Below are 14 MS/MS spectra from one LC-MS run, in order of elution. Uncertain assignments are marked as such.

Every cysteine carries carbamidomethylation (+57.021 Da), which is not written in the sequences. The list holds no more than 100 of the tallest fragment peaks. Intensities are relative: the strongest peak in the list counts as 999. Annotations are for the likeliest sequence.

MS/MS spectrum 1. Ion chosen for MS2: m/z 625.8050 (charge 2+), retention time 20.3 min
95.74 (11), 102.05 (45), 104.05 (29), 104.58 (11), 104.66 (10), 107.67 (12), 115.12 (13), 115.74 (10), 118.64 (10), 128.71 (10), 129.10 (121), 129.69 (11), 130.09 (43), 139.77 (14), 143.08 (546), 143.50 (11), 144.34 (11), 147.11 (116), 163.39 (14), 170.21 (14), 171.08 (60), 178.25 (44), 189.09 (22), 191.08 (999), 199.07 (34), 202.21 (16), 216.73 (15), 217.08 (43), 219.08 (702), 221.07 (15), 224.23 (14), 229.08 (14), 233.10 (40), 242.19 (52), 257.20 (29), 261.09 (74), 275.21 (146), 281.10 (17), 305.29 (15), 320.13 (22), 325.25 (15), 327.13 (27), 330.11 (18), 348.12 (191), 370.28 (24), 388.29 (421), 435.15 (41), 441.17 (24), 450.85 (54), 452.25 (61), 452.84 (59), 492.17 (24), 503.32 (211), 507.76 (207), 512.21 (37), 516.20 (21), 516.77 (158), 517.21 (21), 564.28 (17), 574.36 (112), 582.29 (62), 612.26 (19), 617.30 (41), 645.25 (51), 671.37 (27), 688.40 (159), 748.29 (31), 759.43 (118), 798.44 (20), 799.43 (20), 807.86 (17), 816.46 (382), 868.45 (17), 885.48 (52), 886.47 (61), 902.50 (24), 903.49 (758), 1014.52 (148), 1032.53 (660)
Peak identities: no assignments
Likeliest peptide: not identified
Precursor neutral mass: 1249.595 Da
A peptide near this m/z would explain some peaks: SMESGANANLKK [z=2] - y1 at 147.11, b2 at 219.08, y2 at 275.21, b3 at 348.12, y3 at 388.29, b4 at 435.15, b5 at 492.17, b8 at 748.29, y9 at 902.50

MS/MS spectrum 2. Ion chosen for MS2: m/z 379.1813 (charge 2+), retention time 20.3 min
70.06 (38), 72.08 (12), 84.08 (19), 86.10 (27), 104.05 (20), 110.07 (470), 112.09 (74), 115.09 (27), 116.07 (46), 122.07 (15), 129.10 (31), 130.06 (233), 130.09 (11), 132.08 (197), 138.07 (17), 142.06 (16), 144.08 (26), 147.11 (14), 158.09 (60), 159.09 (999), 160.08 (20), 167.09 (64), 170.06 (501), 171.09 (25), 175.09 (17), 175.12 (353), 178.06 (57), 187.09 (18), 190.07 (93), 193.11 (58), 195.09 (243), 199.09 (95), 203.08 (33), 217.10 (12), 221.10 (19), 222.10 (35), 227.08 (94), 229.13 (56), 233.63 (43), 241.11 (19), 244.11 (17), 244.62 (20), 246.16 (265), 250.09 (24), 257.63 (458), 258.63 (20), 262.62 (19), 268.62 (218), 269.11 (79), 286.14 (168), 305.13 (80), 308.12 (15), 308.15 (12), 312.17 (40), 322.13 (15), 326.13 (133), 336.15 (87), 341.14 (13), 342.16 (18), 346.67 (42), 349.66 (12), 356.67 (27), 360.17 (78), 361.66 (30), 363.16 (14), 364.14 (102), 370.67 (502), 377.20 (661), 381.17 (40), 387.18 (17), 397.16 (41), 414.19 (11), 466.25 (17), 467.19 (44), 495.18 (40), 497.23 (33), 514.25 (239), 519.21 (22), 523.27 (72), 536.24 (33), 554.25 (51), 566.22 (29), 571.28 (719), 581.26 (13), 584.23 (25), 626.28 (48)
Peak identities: no assignments
Likeliest peptide: no peptide assigned
Precursor neutral mass: 756.348 Da

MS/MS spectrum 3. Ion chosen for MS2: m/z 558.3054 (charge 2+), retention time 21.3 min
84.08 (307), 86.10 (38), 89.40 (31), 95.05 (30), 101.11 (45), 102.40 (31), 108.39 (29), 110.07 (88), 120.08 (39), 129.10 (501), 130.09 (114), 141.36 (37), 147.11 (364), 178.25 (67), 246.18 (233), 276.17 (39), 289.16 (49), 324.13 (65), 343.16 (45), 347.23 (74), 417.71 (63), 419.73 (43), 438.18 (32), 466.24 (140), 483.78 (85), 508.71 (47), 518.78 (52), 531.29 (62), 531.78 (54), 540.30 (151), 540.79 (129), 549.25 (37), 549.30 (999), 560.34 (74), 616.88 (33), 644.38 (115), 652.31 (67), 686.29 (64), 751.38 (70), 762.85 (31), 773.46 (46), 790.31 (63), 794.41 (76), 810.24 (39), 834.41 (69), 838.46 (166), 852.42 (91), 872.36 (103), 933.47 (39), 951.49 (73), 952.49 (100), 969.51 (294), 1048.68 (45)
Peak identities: no assignments
Likeliest peptide: no peptide assigned
Precursor neutral mass: 1114.596 Da

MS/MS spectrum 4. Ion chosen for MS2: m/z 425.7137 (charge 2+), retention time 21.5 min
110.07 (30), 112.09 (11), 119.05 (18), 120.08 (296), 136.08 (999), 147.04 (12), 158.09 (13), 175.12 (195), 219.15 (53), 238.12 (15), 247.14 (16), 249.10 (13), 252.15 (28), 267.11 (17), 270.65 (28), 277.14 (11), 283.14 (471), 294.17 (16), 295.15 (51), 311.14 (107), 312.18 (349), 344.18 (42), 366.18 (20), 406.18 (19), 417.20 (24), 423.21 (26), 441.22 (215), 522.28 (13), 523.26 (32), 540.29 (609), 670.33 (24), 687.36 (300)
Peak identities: no assignments
Likeliest peptide: none found
Precursor neutral mass: 849.413 Da

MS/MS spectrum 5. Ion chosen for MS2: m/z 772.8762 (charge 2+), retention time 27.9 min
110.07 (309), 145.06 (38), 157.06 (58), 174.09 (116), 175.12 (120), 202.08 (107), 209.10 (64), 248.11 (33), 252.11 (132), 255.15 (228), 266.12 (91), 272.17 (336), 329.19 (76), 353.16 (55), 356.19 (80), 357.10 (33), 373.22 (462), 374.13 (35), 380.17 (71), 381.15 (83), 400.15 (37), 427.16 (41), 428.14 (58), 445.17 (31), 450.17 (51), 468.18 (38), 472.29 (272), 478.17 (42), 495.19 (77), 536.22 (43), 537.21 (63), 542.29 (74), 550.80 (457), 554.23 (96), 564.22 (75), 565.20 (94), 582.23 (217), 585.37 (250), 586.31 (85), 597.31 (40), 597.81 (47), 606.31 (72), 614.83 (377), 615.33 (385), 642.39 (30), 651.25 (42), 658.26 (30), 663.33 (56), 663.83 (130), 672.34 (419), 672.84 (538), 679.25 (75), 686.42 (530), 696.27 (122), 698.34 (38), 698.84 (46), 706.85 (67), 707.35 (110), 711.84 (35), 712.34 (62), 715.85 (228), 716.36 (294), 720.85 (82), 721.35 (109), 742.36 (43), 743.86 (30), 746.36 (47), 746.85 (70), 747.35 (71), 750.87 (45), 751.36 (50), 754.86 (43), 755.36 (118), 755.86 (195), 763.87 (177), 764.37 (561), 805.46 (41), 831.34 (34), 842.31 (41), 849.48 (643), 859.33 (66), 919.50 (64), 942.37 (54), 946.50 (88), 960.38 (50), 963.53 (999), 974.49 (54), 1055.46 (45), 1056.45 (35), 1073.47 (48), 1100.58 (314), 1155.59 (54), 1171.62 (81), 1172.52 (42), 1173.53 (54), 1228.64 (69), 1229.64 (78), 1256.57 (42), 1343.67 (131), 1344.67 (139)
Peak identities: no assignments
Likeliest peptide: none found
Precursor neutral mass: 1543.738 Da

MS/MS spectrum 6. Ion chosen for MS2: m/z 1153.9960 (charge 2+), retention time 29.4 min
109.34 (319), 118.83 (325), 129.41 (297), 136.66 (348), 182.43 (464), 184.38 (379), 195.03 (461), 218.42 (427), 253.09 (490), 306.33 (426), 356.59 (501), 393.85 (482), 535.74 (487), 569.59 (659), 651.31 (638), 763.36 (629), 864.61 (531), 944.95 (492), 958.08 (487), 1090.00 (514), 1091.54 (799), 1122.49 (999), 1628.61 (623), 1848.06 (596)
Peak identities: no assignments
Likeliest peptide: no confident match
Precursor neutral mass: 2305.977 Da

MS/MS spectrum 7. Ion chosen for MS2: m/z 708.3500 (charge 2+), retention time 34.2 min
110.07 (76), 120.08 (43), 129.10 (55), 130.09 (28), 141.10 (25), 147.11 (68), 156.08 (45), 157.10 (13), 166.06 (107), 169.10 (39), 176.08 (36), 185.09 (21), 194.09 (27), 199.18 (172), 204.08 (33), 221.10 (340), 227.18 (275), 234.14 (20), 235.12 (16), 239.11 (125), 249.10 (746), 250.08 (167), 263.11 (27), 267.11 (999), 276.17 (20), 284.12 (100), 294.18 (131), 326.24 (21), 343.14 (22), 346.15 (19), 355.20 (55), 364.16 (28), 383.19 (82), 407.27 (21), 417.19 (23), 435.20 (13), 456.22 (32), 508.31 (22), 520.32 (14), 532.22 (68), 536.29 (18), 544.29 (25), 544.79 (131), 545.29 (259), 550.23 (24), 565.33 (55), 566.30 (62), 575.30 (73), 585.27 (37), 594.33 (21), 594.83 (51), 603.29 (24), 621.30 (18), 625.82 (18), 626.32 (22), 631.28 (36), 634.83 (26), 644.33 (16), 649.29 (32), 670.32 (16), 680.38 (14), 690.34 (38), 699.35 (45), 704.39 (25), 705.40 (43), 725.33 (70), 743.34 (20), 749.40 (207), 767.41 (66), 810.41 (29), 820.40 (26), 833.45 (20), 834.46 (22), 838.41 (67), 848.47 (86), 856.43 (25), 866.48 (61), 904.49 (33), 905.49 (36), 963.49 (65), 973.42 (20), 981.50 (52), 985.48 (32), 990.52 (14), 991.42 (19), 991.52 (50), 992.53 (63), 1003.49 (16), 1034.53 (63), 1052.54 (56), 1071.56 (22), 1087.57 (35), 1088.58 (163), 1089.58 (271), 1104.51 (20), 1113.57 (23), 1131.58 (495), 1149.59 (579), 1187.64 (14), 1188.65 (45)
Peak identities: no assignments
Likeliest peptide: no confident match
Precursor neutral mass: 1414.685 Da

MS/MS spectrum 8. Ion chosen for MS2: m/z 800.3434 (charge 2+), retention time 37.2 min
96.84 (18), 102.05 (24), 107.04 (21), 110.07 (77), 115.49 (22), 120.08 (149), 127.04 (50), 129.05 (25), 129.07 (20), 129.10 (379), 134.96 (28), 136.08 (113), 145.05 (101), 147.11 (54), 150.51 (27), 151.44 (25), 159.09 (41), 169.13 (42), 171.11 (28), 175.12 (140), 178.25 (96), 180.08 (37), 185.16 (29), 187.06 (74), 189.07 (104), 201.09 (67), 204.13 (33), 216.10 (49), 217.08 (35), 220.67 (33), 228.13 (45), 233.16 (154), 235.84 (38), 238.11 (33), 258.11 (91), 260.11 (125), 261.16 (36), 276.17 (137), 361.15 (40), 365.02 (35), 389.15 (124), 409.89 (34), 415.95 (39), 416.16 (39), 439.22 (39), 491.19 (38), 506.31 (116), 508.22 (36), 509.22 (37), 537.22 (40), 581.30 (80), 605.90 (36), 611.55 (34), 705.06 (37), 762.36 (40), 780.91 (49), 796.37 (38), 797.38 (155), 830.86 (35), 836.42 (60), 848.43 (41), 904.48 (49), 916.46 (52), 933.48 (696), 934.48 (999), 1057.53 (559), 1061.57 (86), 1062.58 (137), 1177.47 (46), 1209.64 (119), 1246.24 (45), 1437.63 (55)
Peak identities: no assignments
Likeliest peptide: unassigned
Precursor neutral mass: 1598.672 Da

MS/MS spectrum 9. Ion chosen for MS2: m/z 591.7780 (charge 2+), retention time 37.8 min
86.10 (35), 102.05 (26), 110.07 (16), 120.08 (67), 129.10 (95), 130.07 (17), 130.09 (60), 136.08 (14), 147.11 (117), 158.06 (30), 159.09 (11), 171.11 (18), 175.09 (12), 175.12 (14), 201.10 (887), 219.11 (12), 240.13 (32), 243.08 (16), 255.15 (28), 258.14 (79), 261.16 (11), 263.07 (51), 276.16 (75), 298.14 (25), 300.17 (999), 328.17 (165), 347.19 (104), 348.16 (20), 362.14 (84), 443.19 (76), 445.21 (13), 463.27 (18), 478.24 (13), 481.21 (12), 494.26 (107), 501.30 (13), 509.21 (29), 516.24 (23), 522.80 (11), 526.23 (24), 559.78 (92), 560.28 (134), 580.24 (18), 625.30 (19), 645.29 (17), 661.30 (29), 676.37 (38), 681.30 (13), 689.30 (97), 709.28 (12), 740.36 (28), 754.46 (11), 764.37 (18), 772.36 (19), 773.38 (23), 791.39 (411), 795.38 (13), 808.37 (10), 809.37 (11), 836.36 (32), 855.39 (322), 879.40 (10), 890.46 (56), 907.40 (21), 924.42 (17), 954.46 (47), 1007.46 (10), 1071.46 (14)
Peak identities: no assignments
Likeliest peptide: no confident match
Precursor neutral mass: 1181.541 Da

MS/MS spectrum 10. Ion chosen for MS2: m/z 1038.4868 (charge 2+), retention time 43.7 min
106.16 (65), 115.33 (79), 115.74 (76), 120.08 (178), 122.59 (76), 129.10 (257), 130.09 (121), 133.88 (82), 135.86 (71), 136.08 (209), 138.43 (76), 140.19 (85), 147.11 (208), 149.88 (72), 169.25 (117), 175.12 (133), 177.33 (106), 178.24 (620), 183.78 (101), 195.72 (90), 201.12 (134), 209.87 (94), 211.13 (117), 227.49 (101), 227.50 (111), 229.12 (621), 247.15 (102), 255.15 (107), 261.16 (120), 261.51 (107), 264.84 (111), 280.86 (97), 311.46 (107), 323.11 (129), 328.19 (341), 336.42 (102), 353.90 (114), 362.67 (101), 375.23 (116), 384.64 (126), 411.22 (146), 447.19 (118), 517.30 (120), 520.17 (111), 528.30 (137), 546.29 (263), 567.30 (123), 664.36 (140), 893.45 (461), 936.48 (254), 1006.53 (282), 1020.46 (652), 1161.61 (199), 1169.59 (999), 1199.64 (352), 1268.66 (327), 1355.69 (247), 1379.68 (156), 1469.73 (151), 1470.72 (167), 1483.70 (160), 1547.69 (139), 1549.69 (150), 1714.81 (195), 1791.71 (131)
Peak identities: no assignments
Likeliest peptide: unknown
Precursor neutral mass: 2074.959 Da

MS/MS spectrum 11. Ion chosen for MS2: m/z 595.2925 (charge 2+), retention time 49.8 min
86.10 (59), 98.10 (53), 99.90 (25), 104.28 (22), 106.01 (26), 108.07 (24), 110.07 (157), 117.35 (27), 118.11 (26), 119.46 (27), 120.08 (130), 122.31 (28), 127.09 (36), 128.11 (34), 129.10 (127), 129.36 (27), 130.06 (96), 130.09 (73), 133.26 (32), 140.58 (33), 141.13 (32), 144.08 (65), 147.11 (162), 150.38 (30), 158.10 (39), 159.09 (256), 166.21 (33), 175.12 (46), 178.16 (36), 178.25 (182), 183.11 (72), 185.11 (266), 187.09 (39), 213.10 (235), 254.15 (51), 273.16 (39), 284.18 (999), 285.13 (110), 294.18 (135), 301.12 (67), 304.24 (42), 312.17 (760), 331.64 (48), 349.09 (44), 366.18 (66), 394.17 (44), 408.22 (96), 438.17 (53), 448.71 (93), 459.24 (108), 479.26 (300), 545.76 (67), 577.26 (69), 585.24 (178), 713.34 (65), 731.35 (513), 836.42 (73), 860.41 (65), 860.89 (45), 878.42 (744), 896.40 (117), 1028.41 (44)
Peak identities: no assignments
Likeliest peptide: unassigned
Precursor neutral mass: 1188.570 Da

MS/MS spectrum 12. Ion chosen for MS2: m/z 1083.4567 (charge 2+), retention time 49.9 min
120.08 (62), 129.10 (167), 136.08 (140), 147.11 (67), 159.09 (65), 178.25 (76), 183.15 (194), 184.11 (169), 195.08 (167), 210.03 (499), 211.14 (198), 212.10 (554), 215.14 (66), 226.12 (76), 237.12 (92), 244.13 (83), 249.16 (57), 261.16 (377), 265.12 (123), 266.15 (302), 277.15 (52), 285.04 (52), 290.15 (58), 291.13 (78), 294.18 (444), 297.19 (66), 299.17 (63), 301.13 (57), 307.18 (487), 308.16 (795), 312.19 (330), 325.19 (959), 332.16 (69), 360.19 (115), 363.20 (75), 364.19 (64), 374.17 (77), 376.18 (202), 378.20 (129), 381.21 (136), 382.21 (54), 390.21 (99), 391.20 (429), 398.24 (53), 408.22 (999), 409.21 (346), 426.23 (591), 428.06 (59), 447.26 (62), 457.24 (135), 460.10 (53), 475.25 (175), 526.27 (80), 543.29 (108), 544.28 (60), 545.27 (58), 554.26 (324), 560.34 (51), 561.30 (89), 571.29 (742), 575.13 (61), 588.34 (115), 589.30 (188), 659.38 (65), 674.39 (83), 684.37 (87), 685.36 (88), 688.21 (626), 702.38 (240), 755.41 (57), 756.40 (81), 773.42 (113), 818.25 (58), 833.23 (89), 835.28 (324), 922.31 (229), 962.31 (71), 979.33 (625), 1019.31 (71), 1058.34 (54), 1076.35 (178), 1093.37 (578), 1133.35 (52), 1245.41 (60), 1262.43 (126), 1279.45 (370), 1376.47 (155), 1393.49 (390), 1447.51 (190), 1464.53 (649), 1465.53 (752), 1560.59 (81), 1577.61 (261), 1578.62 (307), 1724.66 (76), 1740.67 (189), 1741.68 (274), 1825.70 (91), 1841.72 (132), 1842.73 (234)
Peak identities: no assignments
Likeliest peptide: no reliable match
Precursor neutral mass: 2164.899 Da

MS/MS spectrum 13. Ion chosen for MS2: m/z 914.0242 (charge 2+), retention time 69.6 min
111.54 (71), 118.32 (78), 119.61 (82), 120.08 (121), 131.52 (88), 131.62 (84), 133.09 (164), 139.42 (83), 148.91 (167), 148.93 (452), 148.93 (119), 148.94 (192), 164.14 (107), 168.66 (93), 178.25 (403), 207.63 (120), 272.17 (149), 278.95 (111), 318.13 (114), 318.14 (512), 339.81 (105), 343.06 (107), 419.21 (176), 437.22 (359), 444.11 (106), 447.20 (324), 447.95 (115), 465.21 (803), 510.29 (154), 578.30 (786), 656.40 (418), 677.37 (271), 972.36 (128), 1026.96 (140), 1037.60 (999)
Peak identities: no assignments
Likeliest peptide: unknown
Precursor neutral mass: 1826.034 Da

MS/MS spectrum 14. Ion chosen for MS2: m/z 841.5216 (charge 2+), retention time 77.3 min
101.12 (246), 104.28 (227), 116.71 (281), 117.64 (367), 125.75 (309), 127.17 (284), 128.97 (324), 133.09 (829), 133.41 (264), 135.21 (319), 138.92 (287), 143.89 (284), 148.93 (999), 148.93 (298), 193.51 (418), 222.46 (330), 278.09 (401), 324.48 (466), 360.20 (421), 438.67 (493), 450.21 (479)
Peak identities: no assignments
Likeliest peptide: none found
Precursor neutral mass: 1681.029 Da

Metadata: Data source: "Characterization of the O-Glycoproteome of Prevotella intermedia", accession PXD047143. organism=Prevotella intermedia ATCC 25611 = DSM 20706. The sample: strain: ATCC 25611. Digestion was done with trypsin. Instrument of acquisition: Orbitrap Fusion Lumos.